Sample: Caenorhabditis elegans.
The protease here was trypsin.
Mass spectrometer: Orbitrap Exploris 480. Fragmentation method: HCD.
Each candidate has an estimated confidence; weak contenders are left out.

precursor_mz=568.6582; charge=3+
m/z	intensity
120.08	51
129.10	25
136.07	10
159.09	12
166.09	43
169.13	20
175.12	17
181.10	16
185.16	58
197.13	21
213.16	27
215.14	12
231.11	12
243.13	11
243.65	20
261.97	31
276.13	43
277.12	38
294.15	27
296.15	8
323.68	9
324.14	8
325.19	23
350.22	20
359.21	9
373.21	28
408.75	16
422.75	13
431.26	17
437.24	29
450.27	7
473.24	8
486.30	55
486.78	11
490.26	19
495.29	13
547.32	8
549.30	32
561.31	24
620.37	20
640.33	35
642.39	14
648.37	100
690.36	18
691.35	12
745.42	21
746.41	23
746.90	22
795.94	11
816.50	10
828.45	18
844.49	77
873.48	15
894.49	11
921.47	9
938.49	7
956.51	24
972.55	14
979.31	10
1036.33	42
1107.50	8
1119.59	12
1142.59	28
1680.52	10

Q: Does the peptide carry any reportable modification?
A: No, nothing to report.

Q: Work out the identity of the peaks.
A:
159.09: immonium W
175.12: y1
185.16: a2
213.16: b2
243.65: y4(2+)
350.22: internal LVH
486.30: y4
640.33: y11(2+)
642.39: y6
746.41: y13(2+)
795.94: y14(2+)
828.45: y8
938.49: y9-H2O
956.51: y9
1119.59: b10
1142.59: y10

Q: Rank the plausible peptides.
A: IVLVHWQGEGVPTLR, near certain